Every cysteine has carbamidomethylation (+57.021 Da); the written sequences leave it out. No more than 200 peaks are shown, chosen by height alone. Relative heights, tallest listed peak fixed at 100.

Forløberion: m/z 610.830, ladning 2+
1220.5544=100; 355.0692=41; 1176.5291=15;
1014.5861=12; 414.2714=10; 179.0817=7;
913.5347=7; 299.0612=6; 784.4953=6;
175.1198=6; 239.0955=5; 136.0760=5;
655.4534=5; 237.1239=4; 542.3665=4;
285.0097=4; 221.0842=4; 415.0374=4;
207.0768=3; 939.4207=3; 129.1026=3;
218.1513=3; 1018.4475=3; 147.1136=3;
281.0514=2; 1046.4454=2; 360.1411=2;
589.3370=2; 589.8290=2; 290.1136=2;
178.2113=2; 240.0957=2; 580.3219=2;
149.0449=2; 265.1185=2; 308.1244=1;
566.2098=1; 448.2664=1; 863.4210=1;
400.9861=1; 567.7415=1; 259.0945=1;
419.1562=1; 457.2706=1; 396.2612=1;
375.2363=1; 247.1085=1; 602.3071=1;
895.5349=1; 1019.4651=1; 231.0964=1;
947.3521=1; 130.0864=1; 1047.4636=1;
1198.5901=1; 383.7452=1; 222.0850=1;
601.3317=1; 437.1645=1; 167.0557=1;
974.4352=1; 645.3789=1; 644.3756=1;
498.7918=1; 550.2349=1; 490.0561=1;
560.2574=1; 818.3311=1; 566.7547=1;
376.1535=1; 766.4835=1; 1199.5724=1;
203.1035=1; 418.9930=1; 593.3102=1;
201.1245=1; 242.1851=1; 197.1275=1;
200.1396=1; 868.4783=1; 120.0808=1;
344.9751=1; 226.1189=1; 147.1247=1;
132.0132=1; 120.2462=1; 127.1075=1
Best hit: [+43.0058]-YTEELKPVAK
Est. probability: 90%
Modifications: carbamylation on the N-terminus
Calculated mass: 1219.6449 Da
Backbone bonds with an ion: 8 of 9
Order not shown by the fragments: P7-V8
Identified fragments: 147.11 [y1] | 218.15 [y2] | 414.27 [y4] | 542.37 [y5] | 655.45 [y6] | 784.50 [y7] | 913.53 [y8] | 457.27 [y8++] | 1014.59 [y9] | 207.08 [b1] | 308.12 [b2] | 437.16 [b3] | 566.21 [b4] | 129.10 [y1-H2O] | 130.09 [y1-NH3] | 200.14 [y2-H2O] | 201.12 [y2-NH3] | 396.26 [y4-H2O] | 766.48 [y7-H2O] | 383.75 [y7-H2O++] | 895.53 [y8-H2O] | 448.27 [y8-H2O++] | 498.79 [y9-H2O++] | 290.11 [b2-H2O] | 419.16 [b3-H2O] | 179.08 [a1] | 360.14 [TEE internal] | 136.08 [immonium Y]

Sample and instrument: Species listed for the study: Spodoptera frugiperda and Trichoplusia ni. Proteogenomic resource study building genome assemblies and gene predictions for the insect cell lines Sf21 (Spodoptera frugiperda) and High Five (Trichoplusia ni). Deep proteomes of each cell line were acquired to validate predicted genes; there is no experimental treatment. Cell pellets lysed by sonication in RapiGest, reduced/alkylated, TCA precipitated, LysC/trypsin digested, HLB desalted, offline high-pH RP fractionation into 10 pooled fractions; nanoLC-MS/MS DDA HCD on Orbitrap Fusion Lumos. Sample conditions: strain: High Five; material: cells; extract: tryptic peptides, high pH reversed-phase prefractionated; method: MaxQuant Andromeda peak list, HCD FTMS. The proteins had been digested by trypsin. Peaks come from MaxQuant's processed lists, in which most multiply charged fragments are given as 1+.